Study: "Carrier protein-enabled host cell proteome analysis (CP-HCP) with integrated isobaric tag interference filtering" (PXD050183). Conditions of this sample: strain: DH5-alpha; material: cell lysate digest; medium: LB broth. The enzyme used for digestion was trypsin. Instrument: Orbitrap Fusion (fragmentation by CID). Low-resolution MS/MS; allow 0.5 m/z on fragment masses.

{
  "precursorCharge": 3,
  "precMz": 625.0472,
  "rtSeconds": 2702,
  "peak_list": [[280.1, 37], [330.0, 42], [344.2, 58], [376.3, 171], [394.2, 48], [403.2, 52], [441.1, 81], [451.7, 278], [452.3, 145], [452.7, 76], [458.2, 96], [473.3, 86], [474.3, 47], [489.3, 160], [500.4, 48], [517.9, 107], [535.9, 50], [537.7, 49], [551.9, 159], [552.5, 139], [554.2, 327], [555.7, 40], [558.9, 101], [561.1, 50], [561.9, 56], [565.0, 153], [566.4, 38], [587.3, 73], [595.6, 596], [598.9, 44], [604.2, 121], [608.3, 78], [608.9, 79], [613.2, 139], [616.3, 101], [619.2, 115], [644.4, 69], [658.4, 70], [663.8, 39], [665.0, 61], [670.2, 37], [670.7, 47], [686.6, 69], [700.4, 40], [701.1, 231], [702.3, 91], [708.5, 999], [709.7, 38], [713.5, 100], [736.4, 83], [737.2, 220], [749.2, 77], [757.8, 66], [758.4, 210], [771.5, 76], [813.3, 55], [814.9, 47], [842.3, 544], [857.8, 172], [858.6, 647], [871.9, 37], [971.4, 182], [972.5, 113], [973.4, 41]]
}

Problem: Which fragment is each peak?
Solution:
  458.2 y4
  330.0 y6^2 +AE
  771.5 y7 +I
  971.4 y9 +AE
  686.6 b2 +(+229.16)-K(+229.16)V
  451.7 b4^2 +TD
  551.9 b6^2 +AE
  608.3 b7^2 +I
  708.5 b9^2 +AE
  758.4 b10^2 +V
  619.2 precursor-18^3
  972.5 y9+i

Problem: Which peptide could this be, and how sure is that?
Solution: (+229.16)-K(+229.16)VTDAEIAEVLAR
Posterior probability: 0.99

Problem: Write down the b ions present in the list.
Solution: b2, b4, b6, b7, b9 and b10.

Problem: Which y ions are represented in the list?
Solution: y4, y6, y7 and y9.

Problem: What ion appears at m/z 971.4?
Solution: The peak at m/z 971.4 comes from y9, that is, the last 9 residues (AEIAEVLAR), charge 1+.

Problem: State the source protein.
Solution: Chaperone protein ClpB (clpB, P63285), residues 530 to 542.